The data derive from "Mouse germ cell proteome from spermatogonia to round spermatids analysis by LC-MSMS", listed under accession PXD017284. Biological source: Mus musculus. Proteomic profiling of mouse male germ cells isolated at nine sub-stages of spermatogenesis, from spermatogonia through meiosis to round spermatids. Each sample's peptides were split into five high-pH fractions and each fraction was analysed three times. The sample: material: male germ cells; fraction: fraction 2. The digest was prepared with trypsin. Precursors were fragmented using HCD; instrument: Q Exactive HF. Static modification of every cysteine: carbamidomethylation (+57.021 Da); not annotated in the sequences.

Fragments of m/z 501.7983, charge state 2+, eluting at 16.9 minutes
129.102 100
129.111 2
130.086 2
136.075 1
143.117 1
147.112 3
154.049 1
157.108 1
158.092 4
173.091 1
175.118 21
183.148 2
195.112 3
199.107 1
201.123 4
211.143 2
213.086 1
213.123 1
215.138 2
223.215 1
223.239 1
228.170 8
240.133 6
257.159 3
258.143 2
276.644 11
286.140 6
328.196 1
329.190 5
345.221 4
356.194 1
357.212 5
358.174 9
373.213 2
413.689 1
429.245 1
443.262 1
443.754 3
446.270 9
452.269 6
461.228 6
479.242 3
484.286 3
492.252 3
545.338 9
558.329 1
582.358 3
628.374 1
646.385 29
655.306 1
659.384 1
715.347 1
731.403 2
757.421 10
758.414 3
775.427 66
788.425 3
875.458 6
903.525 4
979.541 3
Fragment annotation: 775.427 -> y_7; 646.385 -> y_6; 175.118 -> y_1; 757.421 -> y_7-H2O; 446.270 -> y_4; 545.338 -> y_5; 228.170 -> b_2; 240.133 -> internal-KE-H2O; 452.269 -> y_8++; 357.212 -> b_3; 345.221 -> y_3; 158.092 -> y_1-NH3; 201.123 -> internal-TV; 903.525 -> y_8; 443.754 -> y_8-NH3++; 257.159 -> y_2-NH3; 211.143 -> b_2-NH3; 258.143 -> internal-KE; 129.111 -> imm R; 157.108 -> y_1-H2O; 173.091 -> internal-TA; 628.374 -> y_6-H2O; 328.196 -> y_3-NH3; 443.262 -> y_8-H2O++; 429.245 -> y_4-NH3
Sequences that fit: {"VKETVTAVR": "high, 99%"}
PTMs: none; Calculated monoisotopic mass: 1001.5869 Da; Error: -4.9 ppm; Share of listed intensity explained: 51%